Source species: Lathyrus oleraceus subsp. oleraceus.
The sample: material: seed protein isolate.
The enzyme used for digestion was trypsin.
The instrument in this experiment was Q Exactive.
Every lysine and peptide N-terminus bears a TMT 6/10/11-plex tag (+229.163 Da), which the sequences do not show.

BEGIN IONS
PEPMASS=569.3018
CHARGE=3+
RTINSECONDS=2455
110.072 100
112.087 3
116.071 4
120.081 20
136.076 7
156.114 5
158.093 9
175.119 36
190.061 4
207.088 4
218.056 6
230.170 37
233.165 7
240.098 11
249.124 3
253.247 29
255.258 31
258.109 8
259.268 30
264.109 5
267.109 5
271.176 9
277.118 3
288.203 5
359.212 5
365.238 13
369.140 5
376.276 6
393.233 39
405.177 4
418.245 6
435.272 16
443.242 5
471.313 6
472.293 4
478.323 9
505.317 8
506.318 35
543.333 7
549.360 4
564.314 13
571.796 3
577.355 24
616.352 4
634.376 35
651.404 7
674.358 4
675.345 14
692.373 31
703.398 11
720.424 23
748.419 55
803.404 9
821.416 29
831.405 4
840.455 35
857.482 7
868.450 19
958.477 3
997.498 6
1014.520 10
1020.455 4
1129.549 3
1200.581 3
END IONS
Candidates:
1. YLAGNHEQEFLR | very strong, 99%
Modified residues: only the fixed ones
Error: +2.9 ppm
Backbone bonds with an ion: 11 of 11
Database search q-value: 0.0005
Cleavage: one end was not made by the enzyme
Order taken from the database: none
Ion assignments:
- 175.119: y_1
- 288.203: y_2
- 435.272: y_3
- 564.314: y_4
- 692.373: y_5
- 821.416: y_6
- 958.477: y_7
- 1129.549: y_9
- 1200.581: y_10
- 393.233: b_1
- 506.318: b_2
- 577.355: b_3
- 634.376: b_4
- 748.419: b_5
- 443.242: b_6^2
- 1014.520: b_7
- 571.796: b_8^2
- 158.093: y_1-NH3
- 271.176: y_2-NH3
- 418.245: y_3-NH3
- 674.358: y_5-H2O
- 675.345: y_5-NH3
- 803.404: y_6-H2O
- 868.450: b_6-NH3
- 997.498: b_7-NH3
- 365.238: a_1
- 478.323: a_2
- 549.360: a_3
- 720.424: a_5
- 240.098: internal-EQ-H2O
- 249.124: internal-EF-CO
- 258.109: internal-EQ
- 267.109: internal-HE
- 277.118: internal-EF
- 405.177: internal-QEF
- 110.072: Imm-H
- 112.087: Imm-R-NH3
- 120.081: Imm-F
- 136.076: Imm-Y
- 230.170: cleaved tag